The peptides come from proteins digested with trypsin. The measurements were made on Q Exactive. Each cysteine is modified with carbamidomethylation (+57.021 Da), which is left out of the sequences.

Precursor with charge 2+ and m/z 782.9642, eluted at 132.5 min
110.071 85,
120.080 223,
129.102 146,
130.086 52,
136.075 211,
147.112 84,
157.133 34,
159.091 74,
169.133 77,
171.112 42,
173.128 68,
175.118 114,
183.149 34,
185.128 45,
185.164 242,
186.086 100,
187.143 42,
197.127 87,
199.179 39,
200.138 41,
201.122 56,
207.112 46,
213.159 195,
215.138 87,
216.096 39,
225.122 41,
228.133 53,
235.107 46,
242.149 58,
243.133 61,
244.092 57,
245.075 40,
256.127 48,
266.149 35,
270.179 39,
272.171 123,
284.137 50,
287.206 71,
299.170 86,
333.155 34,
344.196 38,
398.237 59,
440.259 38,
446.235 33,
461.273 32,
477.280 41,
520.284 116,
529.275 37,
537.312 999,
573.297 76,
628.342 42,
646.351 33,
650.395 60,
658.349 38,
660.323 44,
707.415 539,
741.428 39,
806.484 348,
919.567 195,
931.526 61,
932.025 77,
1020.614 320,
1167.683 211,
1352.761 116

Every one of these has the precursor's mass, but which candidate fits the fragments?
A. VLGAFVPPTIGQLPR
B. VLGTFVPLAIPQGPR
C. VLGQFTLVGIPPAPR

Answer C: VLGQFTLVGIPPAPR.

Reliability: 0.99
Ion assignments: 537.312 y5 | 707.415 y7 | 806.484 y8 | 1020.614 y10 | 185.164 a2 | 120.080 imm F | 1167.683 y11 | 919.567 y9 | 213.159 b2 | 272.171 y2 | 520.284 y5-17 | 1352.761 y13 | 175.118 y1 | 186.086 internal GQ | 197.127 internal TL-18 | 215.138 internal TL | 299.170 internal LGQ | 650.395 y6 | 398.237 b4 | 171.112 internal LG | 628.342 b6-18 | 187.143 internal TL-28 | 741.428 b7-18 | 270.179 b3 | 440.259 y4 | 266.149 internal PPA | 333.155 internal GQF | 646.351 b6 | 446.235 internal LGQF | 461.273 internal FTLV